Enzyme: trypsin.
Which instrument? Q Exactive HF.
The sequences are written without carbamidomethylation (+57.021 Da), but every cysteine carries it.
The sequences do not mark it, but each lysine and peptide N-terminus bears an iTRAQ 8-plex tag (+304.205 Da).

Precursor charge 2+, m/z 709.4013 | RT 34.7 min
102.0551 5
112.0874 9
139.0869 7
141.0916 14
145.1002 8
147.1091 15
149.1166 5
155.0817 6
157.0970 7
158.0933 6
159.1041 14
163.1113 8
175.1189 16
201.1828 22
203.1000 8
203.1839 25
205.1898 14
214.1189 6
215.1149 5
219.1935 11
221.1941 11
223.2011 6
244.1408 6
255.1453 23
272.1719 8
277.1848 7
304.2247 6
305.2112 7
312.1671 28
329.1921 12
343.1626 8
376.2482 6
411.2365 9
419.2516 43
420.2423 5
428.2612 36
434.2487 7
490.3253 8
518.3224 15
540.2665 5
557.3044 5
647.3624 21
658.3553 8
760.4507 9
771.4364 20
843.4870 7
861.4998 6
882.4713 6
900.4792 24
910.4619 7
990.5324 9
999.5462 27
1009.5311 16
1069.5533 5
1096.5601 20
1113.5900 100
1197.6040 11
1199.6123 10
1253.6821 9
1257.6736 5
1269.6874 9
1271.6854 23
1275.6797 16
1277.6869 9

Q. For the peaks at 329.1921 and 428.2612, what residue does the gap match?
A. Observed 99.0691, residue mass 99.0684, matched to valine (V).

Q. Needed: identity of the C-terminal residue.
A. Arginine [R].

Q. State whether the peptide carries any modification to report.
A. No modification to report.

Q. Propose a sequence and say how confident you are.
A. NVELTEVGPR (prob. 0.99)

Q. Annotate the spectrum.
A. b1 419.2516, y4 428.2612, y3-17 312.1671, y9 999.5462, y8 900.4792, y2-17 255.1453, b3 647.3624, y7 771.4364, y1 175.1189, b2 518.3224, y3 329.1921, b4 760.4507, b6 990.5324, y4-17 411.2365, immonium R-17 112.0874, a2 490.3253, y6 658.3553, y2 272.1719, tag ion 305.2112, VG internal 157.0970, b5-18 843.4870, GP internal 155.0817, b5 861.4998, y8-18 882.4713, y1-17 158.0933, immonium E 102.0551, y5 557.3044

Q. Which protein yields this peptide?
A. Brix domain-containing protein (A0A8C2N9P1), residues 290 to 299; number of other genes with the same peptide: 2.